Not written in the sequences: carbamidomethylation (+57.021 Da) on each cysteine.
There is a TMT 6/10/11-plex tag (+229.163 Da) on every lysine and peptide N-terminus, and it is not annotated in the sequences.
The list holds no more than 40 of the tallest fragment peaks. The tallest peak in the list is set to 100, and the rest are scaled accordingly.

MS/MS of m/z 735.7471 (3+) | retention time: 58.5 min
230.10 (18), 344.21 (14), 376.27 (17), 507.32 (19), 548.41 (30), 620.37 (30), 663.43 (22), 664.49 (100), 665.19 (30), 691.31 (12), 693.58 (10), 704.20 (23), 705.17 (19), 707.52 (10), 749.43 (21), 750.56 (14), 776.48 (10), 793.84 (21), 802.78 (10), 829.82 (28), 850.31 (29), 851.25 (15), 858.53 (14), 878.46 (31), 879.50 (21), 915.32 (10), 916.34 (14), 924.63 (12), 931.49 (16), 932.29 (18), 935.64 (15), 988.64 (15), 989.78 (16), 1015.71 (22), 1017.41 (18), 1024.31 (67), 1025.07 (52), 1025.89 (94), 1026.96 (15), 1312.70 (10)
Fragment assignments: 376.27 is y1 +K, 548.41 is y3 +TA, 663.43 is y4 +D, 664.49 is y10^2, 793.84 is y12^2 +EE, 850.31 is y13^2 +I, 931.49 is y14^2 +Y, 344.21 is b1 +N, 507.32 is b2 +Y, 620.37 is b3 +I, 749.43 is b4 +E, 878.46 is b5 +E, 829.82 is b12^2, 915.32 is b14^2 +TA, 879.50 is b5 13C
Peptide matches:
  NYIEEGPQILRDTAK (0.99)
Monoisotopic mass: 2204.2207 Da
Mass error: -0.5 ppm
Intensity explained: 43%
Backbone bonds with an ion: 8 of 14
Measured neutral mass: 2204.219 Da
Order not fixed by the main ion series: G6-R11, T13-A14

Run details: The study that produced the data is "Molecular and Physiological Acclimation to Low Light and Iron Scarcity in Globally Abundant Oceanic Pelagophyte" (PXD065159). Sample organism: Pelagomonas calceolata. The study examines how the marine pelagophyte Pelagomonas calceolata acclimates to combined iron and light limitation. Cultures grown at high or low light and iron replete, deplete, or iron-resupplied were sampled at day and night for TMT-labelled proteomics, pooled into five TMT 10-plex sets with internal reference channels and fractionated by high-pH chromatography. Cell pellets lysed, proteins reduced, alkylated, trypsin digested, C18 desalted, TMT10plex labelled with pooled reference channels, five sets fractionated by high-pH C18 and analysed on an LTQ Orbitrap Velos. Sample conditions: strain: CCMP1756; material: cells; medium: Aquil synthetic seawater; mixed conditions: iron replete, deplete and resupply at high and low light, day and night, plus pooled reference; fraction: 10. Digestion protease: trypsin. Data were collected with CID fragmentation on LTQ Orbitrap Velos. Fragment tolerance: 0.5 m/z.